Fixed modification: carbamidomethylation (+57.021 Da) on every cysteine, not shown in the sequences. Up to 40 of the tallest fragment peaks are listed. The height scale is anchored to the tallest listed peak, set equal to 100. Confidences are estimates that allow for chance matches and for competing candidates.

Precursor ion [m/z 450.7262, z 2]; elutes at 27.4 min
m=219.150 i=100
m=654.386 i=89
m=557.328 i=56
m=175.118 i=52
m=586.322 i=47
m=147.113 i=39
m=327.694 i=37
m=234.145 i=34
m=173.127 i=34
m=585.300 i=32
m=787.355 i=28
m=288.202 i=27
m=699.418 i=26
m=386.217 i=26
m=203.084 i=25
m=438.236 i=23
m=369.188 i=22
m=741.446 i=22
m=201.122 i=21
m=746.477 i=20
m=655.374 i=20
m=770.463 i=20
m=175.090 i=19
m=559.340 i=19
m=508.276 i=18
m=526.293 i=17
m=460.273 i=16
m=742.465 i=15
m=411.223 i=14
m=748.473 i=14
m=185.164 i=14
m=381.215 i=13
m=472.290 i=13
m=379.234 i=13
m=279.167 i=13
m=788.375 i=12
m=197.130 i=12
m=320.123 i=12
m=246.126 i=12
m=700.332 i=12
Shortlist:
* LSDFGFSK, high, 99%
Formula: C42H61N9O13
Matched intensity: 23%
Cleavages seen: 7 of 7
Protein: Testis-specific serine/threonine-protein kinase 2 (TSSK2, Q96PF2)
Position in protein: 152-159
Taxon: Homo sapiens
Precursor neutral mass: 899.438 Da
Order not fixed by the main ion series: none
Peak identities: y1 147.113, a2 173.127, b2 201.122, y2 234.145, internal-DFG 320.123, y3 381.215, y4 438.236, y5 585.300, y6 700.332, y7 787.355

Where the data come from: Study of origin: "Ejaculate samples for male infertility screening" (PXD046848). Source organism: Homo sapiens. Conditions of this sample: material: spermatozoa; clinical group: healthy normozoospermic fertile. Proteins were subjected to digestion with trypsin. The mass spectrometer used for acquisition was Q Exactive HF.